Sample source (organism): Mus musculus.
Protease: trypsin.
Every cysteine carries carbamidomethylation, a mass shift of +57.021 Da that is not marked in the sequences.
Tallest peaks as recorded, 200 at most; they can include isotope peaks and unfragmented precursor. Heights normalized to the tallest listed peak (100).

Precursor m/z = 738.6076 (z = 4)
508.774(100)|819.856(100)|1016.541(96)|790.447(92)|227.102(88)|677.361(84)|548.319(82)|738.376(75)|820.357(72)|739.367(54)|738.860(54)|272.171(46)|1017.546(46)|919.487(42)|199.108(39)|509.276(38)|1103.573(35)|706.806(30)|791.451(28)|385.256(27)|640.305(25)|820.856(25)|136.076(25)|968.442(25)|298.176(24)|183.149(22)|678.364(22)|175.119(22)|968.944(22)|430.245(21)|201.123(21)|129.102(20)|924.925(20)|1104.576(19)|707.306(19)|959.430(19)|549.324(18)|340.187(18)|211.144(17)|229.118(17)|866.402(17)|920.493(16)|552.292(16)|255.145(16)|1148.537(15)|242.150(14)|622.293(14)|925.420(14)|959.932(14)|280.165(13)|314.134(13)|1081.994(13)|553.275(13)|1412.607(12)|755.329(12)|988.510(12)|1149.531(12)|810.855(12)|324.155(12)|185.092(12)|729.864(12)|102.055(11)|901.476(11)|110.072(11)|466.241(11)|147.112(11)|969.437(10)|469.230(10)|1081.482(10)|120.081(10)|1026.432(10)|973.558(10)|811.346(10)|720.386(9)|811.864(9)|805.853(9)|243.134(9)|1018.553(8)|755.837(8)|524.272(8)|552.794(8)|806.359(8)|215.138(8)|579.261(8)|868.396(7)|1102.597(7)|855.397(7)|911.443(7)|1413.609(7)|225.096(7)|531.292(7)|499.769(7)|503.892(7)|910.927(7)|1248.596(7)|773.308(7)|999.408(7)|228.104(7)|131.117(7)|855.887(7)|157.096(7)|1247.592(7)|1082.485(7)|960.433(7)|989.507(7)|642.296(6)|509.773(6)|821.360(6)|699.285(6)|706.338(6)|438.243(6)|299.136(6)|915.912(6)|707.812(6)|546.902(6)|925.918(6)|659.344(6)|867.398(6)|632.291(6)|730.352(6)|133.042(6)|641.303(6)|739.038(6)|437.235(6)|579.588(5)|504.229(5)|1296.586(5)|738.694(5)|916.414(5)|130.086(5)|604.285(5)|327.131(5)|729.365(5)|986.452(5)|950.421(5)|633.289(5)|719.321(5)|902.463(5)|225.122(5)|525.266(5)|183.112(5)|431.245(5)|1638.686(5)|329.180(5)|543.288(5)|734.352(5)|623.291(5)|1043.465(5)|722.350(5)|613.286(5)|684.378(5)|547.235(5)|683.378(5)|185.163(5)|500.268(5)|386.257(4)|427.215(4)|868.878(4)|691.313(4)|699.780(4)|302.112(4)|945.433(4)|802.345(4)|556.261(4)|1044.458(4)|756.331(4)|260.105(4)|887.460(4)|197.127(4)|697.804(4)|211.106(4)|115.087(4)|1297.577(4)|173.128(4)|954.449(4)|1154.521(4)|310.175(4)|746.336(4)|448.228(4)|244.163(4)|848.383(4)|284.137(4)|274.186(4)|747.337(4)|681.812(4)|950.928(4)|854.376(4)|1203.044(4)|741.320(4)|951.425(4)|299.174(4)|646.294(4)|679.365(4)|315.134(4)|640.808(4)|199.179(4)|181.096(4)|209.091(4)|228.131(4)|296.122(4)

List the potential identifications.
* LQSHSSPECKEEPEPLSPELEYIPR 0.99

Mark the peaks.
508.774 -> y8++; 819.856 -> b14++; 1016.541 -> y8; 790.447 -> y6; 227.102 -> internal PE; 677.361 -> y5; 548.319 -> y4; 820.357 -> b14++ 13C; 272.171 -> y2; 1017.546 -> y8 13C; 919.487 -> y7; 199.108 -> internal PE-CO; 509.276 -> y8++ 13C; 1103.573 -> y9; 706.806 -> b12++; 791.451 -> y6 13C; 385.256 -> y3; 640.305 -> b6; 820.856 -> b14++ 13C2; 136.076 -> Y immonium; 968.442 -> b17++; 298.176 -> internal PLS; 183.149 -> internal PL-CO; 678.364 -> y5 13C; 175.119 -> y1; 968.944 -> b17++ 13C; 201.123 -> internal LS; 924.925 -> b16++; 1104.576 -> y9 13C; 707.306 -> b12++ 13C; 959.430 -> b17-H2O++; 549.324 -> y4 13C; 340.187 -> internal EPL; 211.144 -> internal PL; 866.402 -> b8; 920.493 -> y7 13C; 552.292 -> y9++; 255.145 -> y2-NH3; 242.150 -> b2; 622.293 -> b6-H2O; 925.420 -> b16++ 13C; 959.932 -> b17-H2O++ 13C; 280.165 -> internal PLS-H2O; 314.134 -> internal SPE; 1081.994 -> b19++ 13C; 553.275 -> b5; 1412.607 -> b12; 755.329 -> b13++; 810.855 -> b14-H2O++; 324.155 -> internal PEP; 185.092 -> internal SP; 102.055 -> E immonium; 901.476 -> y7-H2O; 110.072 -> H immonium; 466.241 -> b4; 469.230 -> internal PELE; 1081.482 -> b19++; 1026.432 -> b9; 811.346 -> b14-NH3++; 243.134 -> internal EL; 1018.553 -> y8 13C2; 755.837 -> b13++ 13C; 524.272 -> internal PEPLS; 552.794 -> y9++ 13C; 215.138 -> internal EL-CO; 579.261 -> b15+++; 1413.609 -> b12 13C; 225.096 -> internal SH; 531.292 -> y4-NH3; 499.769 -> y8-H2O++; 503.892 -> b13+++; 773.308 -> internal PECKEE; 228.104 -> internal PE 13C; 157.096 -> internal SP-CO; 960.433 -> b17-H2O++ 13C2; 509.773 -> y8++ 13C2; 821.360 -> b14++ 13C3; 438.243 -> a4; 915.912 -> b16-H2O++; 707.812 -> b12++ 13C2; 546.902 -> b14+++; 925.918 -> b16++ 13C2; 867.398 -> b8 13C; 632.291 -> internal PELEY; 133.042 -> C(cam) immonium; 641.303 -> b6 13C; 504.229 -> b13+++ 13C; 916.414 -> b16-H2O++ 13C; 633.289 -> internal PELEY 13C; 902.463 -> y7-NH3; 225.122 -> b2-NH3; 183.112 -> internal LS-H2O; 329.180 -> b3; 543.288 -> y9-H2O++; 734.352 -> parent-NH3++++; 623.291 -> b6-H2O 13C; 547.235 -> b14+++ 13C; 500.268 -> y8-H2O++ 13C; 386.257 -> y3 13C; 697.804 -> b12-H2O++; 173.128 -> internal LS-CO; 1154.521 -> b10; 746.336 -> b13-H2O++; 448.228 -> b4-H2O; 848.383 -> b8-H2O; 679.365 -> y5 13C2; 315.134 -> internal SPE 13C; 209.091 -> internal PE-H2O; 296.122 -> internal SPE-H2O

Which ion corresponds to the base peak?
m/z 508.774 is due to y8++, that is, the last 8 residues (PELEYIPR), charge 2+.

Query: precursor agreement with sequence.
Taking 738.6077 as the calculated m/z, the error equals -0.2 ppm.